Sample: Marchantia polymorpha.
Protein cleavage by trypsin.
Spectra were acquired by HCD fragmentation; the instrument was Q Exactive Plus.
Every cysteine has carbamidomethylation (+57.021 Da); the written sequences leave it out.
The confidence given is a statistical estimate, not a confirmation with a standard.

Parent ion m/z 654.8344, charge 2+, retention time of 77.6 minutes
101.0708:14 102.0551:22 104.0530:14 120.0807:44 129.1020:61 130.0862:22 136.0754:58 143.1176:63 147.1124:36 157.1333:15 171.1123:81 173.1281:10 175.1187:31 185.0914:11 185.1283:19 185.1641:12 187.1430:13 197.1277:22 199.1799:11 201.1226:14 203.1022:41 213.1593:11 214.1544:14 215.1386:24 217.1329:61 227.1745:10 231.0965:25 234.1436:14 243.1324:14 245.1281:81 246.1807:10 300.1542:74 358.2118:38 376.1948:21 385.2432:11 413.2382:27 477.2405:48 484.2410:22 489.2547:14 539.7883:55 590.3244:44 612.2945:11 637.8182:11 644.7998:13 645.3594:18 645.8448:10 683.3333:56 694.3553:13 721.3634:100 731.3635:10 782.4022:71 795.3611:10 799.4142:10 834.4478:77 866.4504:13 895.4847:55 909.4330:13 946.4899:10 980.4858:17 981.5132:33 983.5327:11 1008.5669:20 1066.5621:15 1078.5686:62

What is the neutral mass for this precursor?
1307.654 Da = 2 × (m/z − 1.00728).

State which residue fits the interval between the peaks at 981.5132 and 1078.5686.
Here the gap is 97.0554, a match for proline (P) with its residue mass of 97.0528.

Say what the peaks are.
721.36  y7
834.45  y8
300.15  a3
1078.57  y10
539.79  y10++
477.24  y5
590.32  y6
120.08  immonium F
203.10  a2
358.21  int PFI
981.51  y9
175.12  y1
231.10  b2
102.06  immonium E
376.19  y4
489.25  int PFIM
104.05  immonium M

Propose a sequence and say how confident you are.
{"TEPFIMITGSGR": 0.99}
Another precursor seems to contribute: GLEILVAQSYSK, charge 2, m/z 654.36; its peaks: y1 147.11, b2 171.11, y2 234.14, b4 413.24, y4 484.24, y5 612.29, y6 683.33, y7 782.40, y8 895.48, y9 1008.57